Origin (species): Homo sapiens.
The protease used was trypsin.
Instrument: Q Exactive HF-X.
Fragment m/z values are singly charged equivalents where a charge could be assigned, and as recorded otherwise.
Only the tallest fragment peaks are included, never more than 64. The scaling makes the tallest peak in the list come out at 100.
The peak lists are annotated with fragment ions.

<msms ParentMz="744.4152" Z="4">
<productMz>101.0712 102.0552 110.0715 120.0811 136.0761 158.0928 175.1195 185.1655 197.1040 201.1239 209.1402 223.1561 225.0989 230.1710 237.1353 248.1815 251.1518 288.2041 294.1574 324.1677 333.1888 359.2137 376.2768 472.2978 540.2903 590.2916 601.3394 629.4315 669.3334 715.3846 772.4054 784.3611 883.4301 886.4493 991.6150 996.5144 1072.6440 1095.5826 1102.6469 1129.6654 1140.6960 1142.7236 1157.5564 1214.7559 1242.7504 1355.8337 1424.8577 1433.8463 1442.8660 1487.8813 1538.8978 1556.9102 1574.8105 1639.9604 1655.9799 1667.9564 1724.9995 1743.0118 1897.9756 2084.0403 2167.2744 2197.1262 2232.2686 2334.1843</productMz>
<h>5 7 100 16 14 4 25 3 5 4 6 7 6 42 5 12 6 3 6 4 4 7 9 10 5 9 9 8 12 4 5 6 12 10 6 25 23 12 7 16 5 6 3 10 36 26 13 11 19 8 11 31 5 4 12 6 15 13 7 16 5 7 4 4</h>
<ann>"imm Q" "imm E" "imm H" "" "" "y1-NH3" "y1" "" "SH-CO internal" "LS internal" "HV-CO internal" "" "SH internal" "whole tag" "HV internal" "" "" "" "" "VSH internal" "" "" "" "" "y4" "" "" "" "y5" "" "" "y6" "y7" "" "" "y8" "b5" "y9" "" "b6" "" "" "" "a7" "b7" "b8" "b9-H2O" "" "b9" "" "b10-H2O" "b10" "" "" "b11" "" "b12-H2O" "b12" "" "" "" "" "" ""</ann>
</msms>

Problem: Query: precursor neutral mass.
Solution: 2973.632 Da, calculated as (m/z − 1.00728) × 4.

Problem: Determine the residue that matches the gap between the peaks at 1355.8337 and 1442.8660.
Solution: The spacing of 87.0323 matches serine (S), whose residue mass is 87.0320.

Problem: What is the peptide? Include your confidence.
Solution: [TMT6plex]-K[TMT6plex]LQEDGLLSNVSHVIVDEVHER
Probability correct: 99%
Other possibilities: n/a